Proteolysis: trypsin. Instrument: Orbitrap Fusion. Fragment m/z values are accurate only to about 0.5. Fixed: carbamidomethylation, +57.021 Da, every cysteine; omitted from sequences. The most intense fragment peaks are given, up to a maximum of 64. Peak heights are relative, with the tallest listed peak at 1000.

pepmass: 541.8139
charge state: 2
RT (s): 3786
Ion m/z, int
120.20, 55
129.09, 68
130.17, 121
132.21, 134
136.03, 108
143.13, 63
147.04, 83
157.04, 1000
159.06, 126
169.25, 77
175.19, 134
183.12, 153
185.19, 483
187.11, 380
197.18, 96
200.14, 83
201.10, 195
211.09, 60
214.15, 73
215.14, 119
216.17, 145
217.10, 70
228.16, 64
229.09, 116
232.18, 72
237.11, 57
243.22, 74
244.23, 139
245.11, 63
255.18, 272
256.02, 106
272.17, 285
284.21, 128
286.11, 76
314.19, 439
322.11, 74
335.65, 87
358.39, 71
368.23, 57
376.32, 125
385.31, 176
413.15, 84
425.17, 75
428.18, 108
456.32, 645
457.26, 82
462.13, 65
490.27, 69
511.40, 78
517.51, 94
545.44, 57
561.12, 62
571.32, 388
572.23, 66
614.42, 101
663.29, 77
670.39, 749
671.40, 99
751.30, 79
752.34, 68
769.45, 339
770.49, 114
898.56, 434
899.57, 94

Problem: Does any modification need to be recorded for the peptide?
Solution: No reportable modification.

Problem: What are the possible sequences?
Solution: ALEVVDALPR
Confidence: secure, 99%

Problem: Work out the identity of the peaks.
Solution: 157.04 a2 or y1-H2O, 175.19 y1, 185.19 b2, 255.18 y2-NH3, 272.17 y2, 314.19 b3, 335.65 y6++, 368.23 y3-NH3, 385.31 y3 or a4, 413.15 b4, 456.32 y4, 457.26 y4 M+1, 571.32 y5, 572.23 y5 M+1, 670.39 y6, 671.40 y6 M+1, 769.45 y7, 770.49 y7 M+1, 898.56 y8, 899.57 y8 M+1

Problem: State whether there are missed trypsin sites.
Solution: Zero.

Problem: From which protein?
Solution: Long-chain-fatty-acid--CoA ligase FadD13 (MSMEI_0128, I7G2I8), residues 509 to 518 (shared; other genes: 1).

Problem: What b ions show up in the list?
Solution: b2, b3 and b4.